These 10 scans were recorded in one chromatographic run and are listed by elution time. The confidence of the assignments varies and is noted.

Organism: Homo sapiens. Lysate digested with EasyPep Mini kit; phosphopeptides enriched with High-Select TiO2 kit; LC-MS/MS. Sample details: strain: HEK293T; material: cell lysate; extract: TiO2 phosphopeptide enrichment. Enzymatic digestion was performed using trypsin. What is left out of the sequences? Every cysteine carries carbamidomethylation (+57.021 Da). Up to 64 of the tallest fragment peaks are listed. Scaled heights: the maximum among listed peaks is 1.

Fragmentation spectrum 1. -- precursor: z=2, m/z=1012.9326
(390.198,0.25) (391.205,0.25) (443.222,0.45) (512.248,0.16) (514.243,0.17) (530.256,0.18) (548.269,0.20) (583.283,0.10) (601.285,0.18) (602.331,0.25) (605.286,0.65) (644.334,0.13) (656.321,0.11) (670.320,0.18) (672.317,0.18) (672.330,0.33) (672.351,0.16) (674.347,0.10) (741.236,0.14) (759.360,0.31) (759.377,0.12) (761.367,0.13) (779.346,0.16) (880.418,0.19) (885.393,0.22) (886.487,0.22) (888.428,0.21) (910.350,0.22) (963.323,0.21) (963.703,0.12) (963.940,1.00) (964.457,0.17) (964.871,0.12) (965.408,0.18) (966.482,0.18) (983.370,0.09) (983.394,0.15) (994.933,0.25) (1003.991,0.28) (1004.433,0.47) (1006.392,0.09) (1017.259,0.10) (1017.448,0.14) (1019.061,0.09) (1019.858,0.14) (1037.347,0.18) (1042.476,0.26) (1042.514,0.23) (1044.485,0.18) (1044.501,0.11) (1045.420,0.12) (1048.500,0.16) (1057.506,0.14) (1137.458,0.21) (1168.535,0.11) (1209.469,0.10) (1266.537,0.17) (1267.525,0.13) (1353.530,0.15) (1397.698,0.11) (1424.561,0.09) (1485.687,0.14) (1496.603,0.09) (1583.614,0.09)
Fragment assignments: 390.20: y4, 443.22: b6, 512.25: b7-H2O, 530.26: b7, 548.27: y6, 583.28: b8-H2O, 601.29: b8, 605.29: y7, 644.33: a9, 672.33: b9, 759.36: b10, 885.39: b12-H3PO4, 963.94: parent-H3PO4++, 983.39: b12, 1042.48: y12, 1137.46: b14, 1168.54: y14-H3PO4, 1209.47: y13, 1353.53: y15, 1424.56: y16
Candidate: ASAAAASAASGS[Phospho]PGPGEGSAGGEK (strong)
Protein match: Transcription intermediary factor 1-beta (TRIM28, Q13263)
Measured neutral mass: 2023.851 Da
Residues the ladder does not order: A1-A6, P13-G14, P15-E17, S19-A20, G21-K24

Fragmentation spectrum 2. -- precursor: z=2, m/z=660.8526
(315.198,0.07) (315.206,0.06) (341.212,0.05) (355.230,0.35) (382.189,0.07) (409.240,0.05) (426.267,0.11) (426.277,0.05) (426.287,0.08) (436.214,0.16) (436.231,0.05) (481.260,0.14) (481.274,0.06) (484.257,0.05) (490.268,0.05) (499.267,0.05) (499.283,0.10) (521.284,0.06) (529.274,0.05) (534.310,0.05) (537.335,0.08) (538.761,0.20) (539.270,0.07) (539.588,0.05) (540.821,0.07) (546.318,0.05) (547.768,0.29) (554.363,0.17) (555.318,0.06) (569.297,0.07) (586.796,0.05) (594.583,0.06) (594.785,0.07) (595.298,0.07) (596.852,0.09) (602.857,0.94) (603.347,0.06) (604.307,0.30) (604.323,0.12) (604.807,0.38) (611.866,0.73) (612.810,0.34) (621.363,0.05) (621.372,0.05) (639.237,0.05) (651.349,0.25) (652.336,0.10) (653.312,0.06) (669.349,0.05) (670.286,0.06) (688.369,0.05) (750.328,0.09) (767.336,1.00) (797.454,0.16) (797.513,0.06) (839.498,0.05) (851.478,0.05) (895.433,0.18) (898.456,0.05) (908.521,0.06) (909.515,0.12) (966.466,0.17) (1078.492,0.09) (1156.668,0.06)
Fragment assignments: 315.21: y3, 355.23: b3, 409.24: b4-NH3, 426.27: b4, 537.34: b5-NH3, 538.76: y10-H2O++, 547.77: y10++, 554.36: b5, 555.32: y11-H3PO4++, 595.30: y11-H2O++, 604.31: y11++, 604.81: y11++ 13C, 611.87: parent-H3PO4++, 652.34: parent-NH3++, 669.35: y7-H3PO4, 670.29: y6, 767.34: y7, 797.45: y8-H3PO4, 839.50: b8, 895.43: y8, 908.52: b9-H3PO4, 966.47: y9
Candidate: ILQAKPTSS[Phospho]PAK (strong)
Protein match: Treacle protein (TCOF1, Q13428)
Measured neutral mass: 1319.691 Da
Residues the ladder does not order: T7-S8, P10-K12

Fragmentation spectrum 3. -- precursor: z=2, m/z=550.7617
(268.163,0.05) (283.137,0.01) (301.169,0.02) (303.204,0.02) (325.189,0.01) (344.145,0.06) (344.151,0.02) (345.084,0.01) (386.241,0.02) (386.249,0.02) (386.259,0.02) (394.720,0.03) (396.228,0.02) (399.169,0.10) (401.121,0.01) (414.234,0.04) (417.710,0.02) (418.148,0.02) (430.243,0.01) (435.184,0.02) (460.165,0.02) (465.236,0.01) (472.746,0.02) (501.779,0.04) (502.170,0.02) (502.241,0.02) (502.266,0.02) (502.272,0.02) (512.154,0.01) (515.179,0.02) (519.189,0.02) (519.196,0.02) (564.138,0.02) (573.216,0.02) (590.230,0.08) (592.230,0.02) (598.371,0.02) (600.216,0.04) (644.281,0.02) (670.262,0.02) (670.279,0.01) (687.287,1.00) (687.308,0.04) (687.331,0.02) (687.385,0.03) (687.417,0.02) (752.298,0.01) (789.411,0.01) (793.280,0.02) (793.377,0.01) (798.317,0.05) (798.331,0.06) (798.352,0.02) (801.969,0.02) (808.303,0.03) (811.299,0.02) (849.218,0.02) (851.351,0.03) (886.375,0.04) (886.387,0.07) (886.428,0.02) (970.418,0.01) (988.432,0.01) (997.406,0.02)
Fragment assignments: 268.16: b3-H2O, 344.15: y5++, 345.08: int. TY[Phospho], 386.24: a4, 396.23: b4-H2O, 399.17: y6-H2O++, 401.12: y2-NH3, 414.23: b4, 418.15: y2, 435.18: y7-NH3++, 501.78: parent-H3PO4++, 502.17: y3-NH3, 519.20: y3, 573.22: y4-NH3, 590.23: y4, 670.26: y5-NH3, 687.29: y5, 798.32: y6-NH3, 886.39: y7, 970.42: y8-NH3
Candidate: LTAQPATY[Phospho]R (very strong)
Protein match: RNA-binding protein 14 (RBM14, Q96PK6)
Measured neutral mass: 1099.509 Da
Residues the ladder does not order: L1-T2, A3-Q4, Y8-R9

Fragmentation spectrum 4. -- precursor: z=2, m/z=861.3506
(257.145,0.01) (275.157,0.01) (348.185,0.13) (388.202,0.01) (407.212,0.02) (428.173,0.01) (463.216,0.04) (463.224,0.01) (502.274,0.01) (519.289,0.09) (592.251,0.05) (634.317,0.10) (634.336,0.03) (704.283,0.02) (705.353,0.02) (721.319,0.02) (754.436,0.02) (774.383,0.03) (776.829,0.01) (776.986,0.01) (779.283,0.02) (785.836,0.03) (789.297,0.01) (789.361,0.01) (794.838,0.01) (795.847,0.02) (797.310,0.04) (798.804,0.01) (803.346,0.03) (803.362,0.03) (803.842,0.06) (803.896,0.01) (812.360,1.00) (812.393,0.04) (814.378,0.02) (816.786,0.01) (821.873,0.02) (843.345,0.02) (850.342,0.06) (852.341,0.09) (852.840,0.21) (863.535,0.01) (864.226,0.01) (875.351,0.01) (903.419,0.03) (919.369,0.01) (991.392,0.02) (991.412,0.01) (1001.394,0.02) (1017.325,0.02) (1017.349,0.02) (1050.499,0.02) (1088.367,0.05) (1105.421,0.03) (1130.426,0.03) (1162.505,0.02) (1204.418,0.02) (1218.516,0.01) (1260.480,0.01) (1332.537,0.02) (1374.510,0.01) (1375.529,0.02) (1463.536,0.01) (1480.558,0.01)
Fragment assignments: 348.19: y3, 388.20: b3-H2O, 428.17: b7-NH3++, 463.22: y4, 502.27: b4-NH3, 519.29: b4, 592.25: y5, 634.32: b5, 704.28: y6-NH3, 705.35: b6, 774.38: b7-H3PO4, 779.28: b13-H2O++, 797.31: y13++, 812.36: parent-H3PO4++, 850.34: y7, 852.34: parent-H2O++, 852.84: parent-NH3++, 903.42: b8-H3PO4, 919.37: y8-H3PO4, 1001.39: b8, 1017.35: y8, 1088.37: y9, 1105.42: y10-H3PO4, 1130.43: b9, 1218.52: y11-H3PO4, 1332.54: y12-H3PO4, 1374.51: b11
Candidate: KYNLDAS[Phospho]EEEDSNK (very strong)
Protein match: Zinc finger Ran-binding domain-containing protein 2 (ZRANB2, O95218)
Measured neutral mass: 1720.687 Da
Residues the ladder does not order: Y2-L4, S12-K14

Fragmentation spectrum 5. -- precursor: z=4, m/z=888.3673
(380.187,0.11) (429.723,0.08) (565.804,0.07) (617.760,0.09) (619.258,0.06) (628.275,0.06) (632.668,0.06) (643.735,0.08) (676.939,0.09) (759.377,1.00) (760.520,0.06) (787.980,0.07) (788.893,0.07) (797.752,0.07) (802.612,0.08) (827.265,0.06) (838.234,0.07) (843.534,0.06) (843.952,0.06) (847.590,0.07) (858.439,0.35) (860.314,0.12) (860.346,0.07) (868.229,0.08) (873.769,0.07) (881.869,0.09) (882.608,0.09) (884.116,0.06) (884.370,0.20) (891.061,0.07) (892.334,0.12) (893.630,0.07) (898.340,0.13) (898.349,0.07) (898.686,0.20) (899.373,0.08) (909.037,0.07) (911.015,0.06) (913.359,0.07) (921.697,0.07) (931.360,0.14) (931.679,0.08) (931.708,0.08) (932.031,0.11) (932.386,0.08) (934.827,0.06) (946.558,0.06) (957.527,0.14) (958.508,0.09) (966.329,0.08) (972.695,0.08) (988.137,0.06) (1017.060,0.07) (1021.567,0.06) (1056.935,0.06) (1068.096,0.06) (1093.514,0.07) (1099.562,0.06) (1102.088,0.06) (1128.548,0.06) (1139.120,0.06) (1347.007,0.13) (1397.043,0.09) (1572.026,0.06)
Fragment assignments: nothing assigned
Candidate: unidentified
Measured neutral mass: 3549.440 Da

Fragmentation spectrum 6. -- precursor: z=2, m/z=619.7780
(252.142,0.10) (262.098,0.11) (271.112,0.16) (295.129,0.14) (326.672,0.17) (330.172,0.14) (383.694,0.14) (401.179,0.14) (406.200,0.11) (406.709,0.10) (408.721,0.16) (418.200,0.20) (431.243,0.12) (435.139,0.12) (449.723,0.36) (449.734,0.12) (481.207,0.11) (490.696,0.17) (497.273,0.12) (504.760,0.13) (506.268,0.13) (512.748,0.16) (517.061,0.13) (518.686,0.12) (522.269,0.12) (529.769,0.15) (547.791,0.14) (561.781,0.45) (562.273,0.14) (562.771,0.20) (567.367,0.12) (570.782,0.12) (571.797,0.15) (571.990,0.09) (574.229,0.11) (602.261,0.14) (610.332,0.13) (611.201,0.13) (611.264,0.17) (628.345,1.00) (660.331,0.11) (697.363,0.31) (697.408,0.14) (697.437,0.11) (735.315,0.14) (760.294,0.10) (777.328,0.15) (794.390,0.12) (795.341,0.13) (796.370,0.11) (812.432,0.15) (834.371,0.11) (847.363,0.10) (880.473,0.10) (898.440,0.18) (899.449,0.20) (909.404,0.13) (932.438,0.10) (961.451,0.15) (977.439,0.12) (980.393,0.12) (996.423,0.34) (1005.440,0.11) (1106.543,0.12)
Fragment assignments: 262.10: y2, 330.17: b3, 401.18: y3-NH3, 406.20: y7-H3PO4++, 418.20: y3, 449.72: y8-H3PO4++, 504.76: b9-H3PO4++, 506.27: y9-H3PO4++, 570.78: parent-H3PO4++, 610.33: y5-H2O, 611.20: b5, 611.26: parent-NH3++, 628.35: y5, 697.36: y6-H3PO4, 777.33: y6-H2O, 795.34: y6, 898.44: y8-H3PO4, 899.45: y8-H3PO4 13C, 977.44: b8, 996.42: y8
Candidate: ELSNS[Phospho]PLREN (very strong)
Protein match: Serine/arginine repetitive matrix protein 2 (SRRM2, Q9UQ35)
Measured neutral mass: 1237.541 Da
Residues the ladder does not order: E1-L2, P6-L7, E9-N10

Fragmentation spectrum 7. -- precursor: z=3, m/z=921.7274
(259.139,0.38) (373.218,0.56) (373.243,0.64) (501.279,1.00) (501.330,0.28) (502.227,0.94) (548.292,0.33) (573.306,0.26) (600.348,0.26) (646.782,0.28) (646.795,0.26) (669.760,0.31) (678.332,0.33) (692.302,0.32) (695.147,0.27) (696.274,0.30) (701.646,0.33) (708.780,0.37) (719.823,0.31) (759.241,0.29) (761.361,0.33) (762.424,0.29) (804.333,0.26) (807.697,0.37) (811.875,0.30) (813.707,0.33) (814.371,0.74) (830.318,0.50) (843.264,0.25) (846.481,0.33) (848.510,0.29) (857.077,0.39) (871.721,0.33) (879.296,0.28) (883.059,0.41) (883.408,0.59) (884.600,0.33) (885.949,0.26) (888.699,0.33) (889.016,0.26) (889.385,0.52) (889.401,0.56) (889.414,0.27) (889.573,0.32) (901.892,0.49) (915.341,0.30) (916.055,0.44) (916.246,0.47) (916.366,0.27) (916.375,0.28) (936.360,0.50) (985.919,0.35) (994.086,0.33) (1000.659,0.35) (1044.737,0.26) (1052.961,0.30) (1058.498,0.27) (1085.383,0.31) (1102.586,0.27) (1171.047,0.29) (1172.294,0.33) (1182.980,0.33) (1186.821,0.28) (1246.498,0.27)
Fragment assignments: nothing assigned
Candidate: unknown
Measured neutral mass: 2762.160 Da

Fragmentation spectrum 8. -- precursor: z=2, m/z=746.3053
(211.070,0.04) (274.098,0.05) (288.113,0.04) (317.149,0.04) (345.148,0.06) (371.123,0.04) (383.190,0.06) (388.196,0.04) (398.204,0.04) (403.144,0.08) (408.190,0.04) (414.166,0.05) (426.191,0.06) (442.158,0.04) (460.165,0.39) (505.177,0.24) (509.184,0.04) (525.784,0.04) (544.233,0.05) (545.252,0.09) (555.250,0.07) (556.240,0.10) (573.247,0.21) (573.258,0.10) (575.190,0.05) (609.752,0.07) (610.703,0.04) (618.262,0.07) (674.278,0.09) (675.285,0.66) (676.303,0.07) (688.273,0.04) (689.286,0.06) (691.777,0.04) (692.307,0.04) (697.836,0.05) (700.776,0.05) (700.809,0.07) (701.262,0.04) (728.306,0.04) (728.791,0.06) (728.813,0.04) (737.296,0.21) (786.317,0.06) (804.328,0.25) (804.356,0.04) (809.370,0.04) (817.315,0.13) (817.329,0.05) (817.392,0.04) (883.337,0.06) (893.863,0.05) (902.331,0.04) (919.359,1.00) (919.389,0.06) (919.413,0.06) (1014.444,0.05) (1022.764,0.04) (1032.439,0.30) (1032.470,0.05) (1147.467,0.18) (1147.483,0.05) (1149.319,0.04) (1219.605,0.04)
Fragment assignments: 274.10: b3, 403.14: int. SEAD, 442.16: b5-H2O, 460.17: b5, 505.18: y3, 545.25: a6, 555.25: b6-H2O, 573.25: b6, 609.75: y10++, 618.26: y4, 674.28: y11++, 675.29: y5, 688.27: b7, 737.30: parent-H2O++, 786.32: y6-H2O, 804.33: y6, 817.32: b8, 902.33: y7-NH3, 919.36: y7, 1014.44: y8-H2O, 1032.44: y8, 1147.47: y9
Candidate: GSEADIDEGLY[Phospho]SR (very strong)
Protein match: Ubiquitin-like modifier-activating enzyme 1 (UBA1, P22314)
Measured neutral mass: 1490.596 Da
Residues the ladder does not order: G1-S2, Y11-R13

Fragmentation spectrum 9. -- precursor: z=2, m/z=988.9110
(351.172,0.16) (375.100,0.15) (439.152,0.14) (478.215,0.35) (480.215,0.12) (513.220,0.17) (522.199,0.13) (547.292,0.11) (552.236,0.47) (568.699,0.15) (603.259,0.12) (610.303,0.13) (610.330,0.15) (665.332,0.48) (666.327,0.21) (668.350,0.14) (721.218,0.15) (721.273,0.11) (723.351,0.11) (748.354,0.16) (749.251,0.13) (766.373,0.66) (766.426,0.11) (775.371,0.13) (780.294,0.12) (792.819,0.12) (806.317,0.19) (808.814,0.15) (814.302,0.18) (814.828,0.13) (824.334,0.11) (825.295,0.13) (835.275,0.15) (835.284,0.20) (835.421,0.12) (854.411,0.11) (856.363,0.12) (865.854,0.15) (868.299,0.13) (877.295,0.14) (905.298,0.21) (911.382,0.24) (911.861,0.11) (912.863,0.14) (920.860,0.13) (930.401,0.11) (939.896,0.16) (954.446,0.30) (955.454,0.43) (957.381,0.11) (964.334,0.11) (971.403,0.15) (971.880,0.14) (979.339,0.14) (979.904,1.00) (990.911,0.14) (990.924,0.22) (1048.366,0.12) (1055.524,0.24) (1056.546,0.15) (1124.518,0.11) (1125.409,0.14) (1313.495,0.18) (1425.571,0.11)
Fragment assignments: 439.15: b4, 478.22: y4, 552.24: b5, 665.33: b6, 748.35: b7-H2O, 766.37: b7, 806.32: b14-NH3++, 814.83: b14++, 824.33: y7-H3PO4, 856.36: b15-H2O++, 905.30: y7-NH3, 920.86: b16-NH3++, 954.45: b9, 979.90: parent-H2O++, 1124.52: b11-H3PO4, 1425.57: y12
Candidate: HGDEIITSTTS[Phospho]NYETQT (very weak); alternatively HGDEIITSTTSNY[Phospho]ETQT (very weak); alternatively HGDEIITSTT[Phospho]SNYETQT (very weak); alternatively HGDEIITS[Phospho]TTSNYETQT (very weak)
Same sequence; the site is what is uncertain.
Protein match: Pre-mRNA-processing-splicing factor 8 (PRPF8, Q6P2Q9)
Measured neutral mass: 1975.807 Da

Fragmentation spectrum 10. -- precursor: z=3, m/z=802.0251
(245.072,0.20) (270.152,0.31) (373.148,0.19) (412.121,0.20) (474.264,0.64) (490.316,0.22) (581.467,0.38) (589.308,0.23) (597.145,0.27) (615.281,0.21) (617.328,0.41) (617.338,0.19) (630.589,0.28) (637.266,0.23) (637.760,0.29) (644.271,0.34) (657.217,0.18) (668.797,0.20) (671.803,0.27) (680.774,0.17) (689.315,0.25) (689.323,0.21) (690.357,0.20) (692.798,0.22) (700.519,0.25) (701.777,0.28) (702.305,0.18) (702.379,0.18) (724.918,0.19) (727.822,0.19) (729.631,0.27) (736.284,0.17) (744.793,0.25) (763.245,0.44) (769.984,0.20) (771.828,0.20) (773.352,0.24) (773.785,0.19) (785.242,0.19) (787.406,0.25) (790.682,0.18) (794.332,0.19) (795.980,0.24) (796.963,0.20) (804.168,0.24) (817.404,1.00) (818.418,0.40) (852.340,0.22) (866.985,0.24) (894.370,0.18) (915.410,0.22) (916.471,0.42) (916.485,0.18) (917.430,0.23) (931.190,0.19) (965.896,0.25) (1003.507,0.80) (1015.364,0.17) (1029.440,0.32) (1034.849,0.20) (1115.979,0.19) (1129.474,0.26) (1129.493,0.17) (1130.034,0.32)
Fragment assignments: 474.26: y4, 615.28: y11-H2O++, 617.33: b5, 702.38: y6, 736.28: b12-NH3++, 744.79: b12++, 785.24: int. PY[Phospho]AEDE, 794.33: b13++, 817.40: y7, 894.37: y15++, 916.47: y8, 965.90: b16++, 1003.51: y9, 1129.47: b19++
Candidate: KPDYLPY[Phospho]AEDESVDDLAQQK (strong)
Protein match: U4/U6.U5 tri-snRNP-associated protein 1 (SART1, O43290)
Measured neutral mass: 2403.053 Da
Residues the ladder does not order: K1-L5, P6-E11, D15-L16, A17-Q19